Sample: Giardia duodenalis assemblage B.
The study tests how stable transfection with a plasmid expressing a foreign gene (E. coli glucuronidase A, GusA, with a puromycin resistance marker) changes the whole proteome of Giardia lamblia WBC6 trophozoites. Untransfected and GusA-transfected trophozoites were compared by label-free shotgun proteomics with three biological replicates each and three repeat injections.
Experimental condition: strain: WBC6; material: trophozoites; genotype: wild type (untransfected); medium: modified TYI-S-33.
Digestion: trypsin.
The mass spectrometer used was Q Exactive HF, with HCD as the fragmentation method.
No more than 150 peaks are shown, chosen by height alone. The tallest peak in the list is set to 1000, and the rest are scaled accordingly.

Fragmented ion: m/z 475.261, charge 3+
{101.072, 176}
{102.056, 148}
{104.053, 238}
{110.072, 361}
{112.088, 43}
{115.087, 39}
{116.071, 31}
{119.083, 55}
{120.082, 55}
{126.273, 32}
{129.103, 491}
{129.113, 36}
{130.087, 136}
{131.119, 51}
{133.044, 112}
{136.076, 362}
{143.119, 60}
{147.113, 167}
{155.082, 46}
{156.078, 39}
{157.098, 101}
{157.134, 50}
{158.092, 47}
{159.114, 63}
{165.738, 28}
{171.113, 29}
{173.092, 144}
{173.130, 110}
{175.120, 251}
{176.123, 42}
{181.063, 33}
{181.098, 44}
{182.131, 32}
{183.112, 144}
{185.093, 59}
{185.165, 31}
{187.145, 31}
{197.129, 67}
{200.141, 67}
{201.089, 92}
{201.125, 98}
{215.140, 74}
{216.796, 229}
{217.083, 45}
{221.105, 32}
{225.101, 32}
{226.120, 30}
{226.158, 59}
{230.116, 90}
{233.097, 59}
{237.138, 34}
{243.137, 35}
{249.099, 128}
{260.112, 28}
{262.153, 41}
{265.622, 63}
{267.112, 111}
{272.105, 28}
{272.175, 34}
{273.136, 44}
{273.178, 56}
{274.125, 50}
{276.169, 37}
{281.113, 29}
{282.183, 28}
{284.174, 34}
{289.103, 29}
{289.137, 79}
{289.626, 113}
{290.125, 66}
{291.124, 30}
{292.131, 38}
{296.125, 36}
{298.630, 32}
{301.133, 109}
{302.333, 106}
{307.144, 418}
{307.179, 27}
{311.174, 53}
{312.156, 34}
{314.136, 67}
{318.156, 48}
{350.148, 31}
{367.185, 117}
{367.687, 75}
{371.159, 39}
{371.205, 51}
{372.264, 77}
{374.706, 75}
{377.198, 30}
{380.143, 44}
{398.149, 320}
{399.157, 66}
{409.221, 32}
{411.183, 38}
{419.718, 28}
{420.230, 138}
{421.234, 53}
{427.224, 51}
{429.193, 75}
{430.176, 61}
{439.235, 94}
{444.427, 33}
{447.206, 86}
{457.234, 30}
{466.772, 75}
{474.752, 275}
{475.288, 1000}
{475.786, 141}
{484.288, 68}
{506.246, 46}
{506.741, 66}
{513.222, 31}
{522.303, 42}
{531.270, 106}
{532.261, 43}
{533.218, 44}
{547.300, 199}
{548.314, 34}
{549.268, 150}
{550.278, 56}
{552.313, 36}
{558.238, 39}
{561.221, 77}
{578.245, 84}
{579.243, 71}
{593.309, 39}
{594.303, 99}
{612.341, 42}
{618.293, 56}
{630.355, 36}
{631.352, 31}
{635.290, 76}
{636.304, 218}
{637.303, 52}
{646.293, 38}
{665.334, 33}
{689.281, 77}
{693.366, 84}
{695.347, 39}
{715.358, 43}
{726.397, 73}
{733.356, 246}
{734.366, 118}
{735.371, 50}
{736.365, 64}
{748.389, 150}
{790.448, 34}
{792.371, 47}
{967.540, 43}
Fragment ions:
147.113	y1 +K
284.174	y2 +H
371.205	y3 +S
484.288	y4 +L
612.341	y5 +Q
726.397	y6 +N
967.540	y8 +LQ
457.234	b4
129.103	y1-H2O
130.087	y1-NH3
311.174	b3-H2O
312.156	b3-NH3
439.235	b4-H2O
552.313	b5-H2O
101.072	a1
200.141	a2
110.072	imm(H)
Interpretation: QVTQLQNQLSHK - 90%
Modifications: none
Chemical formula: C60H102N20O20
Matched intensity: 15%
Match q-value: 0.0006
Measured neutral mass: 1422.761 Da
Residues the ladder does not order: Q1-Q4, L5-Q6
Likely interfering peptide: MEHYQPSELC(cam)K (3+, m/z 474.54): y2 307.144, b3 398.149, y3 420.230, y4 549.268, y5 636.304, y6 733.356